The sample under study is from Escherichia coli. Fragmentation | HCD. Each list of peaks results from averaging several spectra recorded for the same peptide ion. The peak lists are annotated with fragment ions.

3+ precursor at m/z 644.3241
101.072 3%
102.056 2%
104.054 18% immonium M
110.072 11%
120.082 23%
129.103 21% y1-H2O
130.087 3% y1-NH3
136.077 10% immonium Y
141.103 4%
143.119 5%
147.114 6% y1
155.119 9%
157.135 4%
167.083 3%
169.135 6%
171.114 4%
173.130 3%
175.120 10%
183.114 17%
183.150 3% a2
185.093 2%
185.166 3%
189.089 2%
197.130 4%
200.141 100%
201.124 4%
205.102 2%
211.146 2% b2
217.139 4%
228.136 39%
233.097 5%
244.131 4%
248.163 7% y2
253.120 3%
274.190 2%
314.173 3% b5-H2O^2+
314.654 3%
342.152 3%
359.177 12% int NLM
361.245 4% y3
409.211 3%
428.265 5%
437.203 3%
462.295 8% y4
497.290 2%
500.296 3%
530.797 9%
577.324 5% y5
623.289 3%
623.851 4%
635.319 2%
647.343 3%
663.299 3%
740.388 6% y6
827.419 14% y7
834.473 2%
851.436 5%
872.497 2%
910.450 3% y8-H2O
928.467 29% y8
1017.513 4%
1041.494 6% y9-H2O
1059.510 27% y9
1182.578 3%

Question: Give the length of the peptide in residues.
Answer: 16 residues long.

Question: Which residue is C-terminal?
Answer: The residue is lysine (K).

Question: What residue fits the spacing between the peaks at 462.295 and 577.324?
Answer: The residue mass of aspartate (D) is 115.027, which matches the gap of 115.029.

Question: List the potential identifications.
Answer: IPDYRNLMTSYDTLTK
Posterior probability: 99%
Other candidates: none close

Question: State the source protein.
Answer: Probable hydrolase YcaC (ycaC, P21367), residues 191 to 206.

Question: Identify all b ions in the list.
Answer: b2.

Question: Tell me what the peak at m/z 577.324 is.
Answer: m/z 577.324 represents y5, namely the last 5 residues (DTLTK), charge 1+.